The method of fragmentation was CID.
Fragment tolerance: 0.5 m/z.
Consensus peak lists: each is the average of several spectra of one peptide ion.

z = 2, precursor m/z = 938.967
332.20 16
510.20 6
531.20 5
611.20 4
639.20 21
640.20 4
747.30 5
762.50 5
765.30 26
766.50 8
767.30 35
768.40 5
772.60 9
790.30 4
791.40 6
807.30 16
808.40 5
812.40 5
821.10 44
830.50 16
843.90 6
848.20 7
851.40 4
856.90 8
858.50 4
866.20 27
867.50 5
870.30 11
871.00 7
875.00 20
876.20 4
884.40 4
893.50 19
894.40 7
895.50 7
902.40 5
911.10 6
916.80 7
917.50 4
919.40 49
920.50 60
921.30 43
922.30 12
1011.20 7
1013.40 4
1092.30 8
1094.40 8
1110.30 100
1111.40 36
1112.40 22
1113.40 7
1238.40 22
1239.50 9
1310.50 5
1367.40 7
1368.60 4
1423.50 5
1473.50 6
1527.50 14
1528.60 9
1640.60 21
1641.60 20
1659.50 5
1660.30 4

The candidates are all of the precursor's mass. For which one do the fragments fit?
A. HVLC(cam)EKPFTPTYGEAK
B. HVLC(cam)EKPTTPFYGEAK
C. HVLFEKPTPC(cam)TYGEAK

The answer is A. Matched b and y fragment ions: 19 for A, 16 for B and 10 for C.

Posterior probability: 99%
Fragment ions: 1110.30 y10; 821.10 y14^2+; 1111.40 y10 13C; 767.30 b6; 866.20 y8; 765.30 y7; 1238.40 y11; 1640.60 y14; 639.20 b5; 830.50 b14^2+; 332.20 b3-18; 1527.50 y13; 870.30 y15^2+; 1528.60 y13 13C; 1239.50 y11 13C; 1094.40 b9-18; 1092.30 y10-18; 856.90 b15-18^2+; 848.20 y8-18; 1011.20 b8; 1367.40 y12; 1473.50 b12; 510.20 b4; 1310.50 b11; 768.40 b6 13C; 747.30 y7-18; 1659.50 b14; 640.20 b5 13C; 1660.30 b14 13C; 1368.60 y12 13C; 1013.40 y9; 611.20 a5